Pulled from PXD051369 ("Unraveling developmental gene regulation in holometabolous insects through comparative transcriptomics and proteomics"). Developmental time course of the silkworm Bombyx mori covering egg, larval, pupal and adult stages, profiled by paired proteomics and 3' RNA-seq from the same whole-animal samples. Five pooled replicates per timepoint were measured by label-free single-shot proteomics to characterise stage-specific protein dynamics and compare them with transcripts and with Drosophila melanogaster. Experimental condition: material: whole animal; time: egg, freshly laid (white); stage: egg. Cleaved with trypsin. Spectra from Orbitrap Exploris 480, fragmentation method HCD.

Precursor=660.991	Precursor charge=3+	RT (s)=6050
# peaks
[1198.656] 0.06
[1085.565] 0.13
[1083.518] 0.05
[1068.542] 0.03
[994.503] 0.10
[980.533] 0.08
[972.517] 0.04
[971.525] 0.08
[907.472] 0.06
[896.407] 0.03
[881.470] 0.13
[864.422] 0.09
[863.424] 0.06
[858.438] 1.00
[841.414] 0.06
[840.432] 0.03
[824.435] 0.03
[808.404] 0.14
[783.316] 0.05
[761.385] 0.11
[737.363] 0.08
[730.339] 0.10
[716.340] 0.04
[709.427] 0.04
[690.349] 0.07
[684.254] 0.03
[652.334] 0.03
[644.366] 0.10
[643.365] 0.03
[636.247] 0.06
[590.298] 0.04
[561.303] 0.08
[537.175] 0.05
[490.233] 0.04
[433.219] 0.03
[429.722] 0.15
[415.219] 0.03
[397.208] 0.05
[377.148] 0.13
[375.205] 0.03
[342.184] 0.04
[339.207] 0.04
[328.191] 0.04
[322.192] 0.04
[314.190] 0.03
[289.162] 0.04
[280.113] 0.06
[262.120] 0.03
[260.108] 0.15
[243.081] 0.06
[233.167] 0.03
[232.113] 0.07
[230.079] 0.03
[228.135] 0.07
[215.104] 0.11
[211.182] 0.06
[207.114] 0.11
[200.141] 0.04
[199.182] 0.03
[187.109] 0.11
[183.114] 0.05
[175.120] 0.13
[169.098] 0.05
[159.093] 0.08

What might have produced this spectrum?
{"VC[Carbamidomethyl]FNDFLNIPAEEREK": "99%"}

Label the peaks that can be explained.
y(7) at 858.438; b(2) at 260.108; y(7)++ at 429.722; internal FND at 377.148; y(9) at 1085.565; y(6) at 761.385; y(4) at 561.303; y(8) at 971.525; internal LN at 228.135; y(5) at 690.349; a(2) at 232.113; y(10) at 1198.656; y(7)-NH3 at 841.414; b(5) at 636.247; internal PA at 169.098; b(6) at 783.316; internal NDFL at 490.233; internal LN-CO at 200.141; y(9)-NH3 at 1068.542; internal ND at 230.079; internal FLN at 375.205; y(7)-H2O at 840.432; b(7) at 896.407; internal FN at 262.120
Probably co-isolated: DVLSVAFSVDNR, 2+, precursor 661.35. Ions: y(1) at 175.120; b(2) at 215.104; y(2) at 289.162; b(3) at 328.191; b(4) at 415.219; y(5) at 590.298; y(6) at 737.363; y(7) at 808.404; y(8) at 907.472; y(9) at 994.503